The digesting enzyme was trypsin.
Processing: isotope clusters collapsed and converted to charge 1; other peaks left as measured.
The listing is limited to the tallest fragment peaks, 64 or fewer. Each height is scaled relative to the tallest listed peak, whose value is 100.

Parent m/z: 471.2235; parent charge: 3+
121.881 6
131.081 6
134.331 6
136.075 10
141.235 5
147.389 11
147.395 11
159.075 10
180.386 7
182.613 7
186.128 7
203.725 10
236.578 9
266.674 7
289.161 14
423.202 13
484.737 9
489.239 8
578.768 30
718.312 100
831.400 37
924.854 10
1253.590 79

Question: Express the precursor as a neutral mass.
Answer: 1410.649 Da; that is (m/z − 1.00728) times 3.

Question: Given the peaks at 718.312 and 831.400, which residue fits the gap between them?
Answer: The gap comes to 113.088. The residue that fits is leucine or isoleucine (L/I), residue mass 113.084.

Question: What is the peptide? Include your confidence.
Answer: GTPTSHIGGDAENR
ID confidence: firm, 99%

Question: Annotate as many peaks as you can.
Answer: 289.16 (y2), 489.24 (y4), 718.31 (y7), 831.40 (y8), 484.74 (y9^2+), 578.77 (y11^2+), 1253.59 (y12), 159.08 (b2), 131.08 (a2)

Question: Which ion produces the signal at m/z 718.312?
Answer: That peak, m/z 718.312, is y7: the last 7 residues (GGDAENR), charge 1+.

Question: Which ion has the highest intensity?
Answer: The ion y7 accounts for m/z 718.312: the last 7 residues (GGDAENR), charge 1+.

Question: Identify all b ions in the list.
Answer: b2.

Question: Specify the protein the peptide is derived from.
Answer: Nucleolin-like (LOC113493677, A0A7E5VGX7, Trichoplusia ni), residues 239 to 252.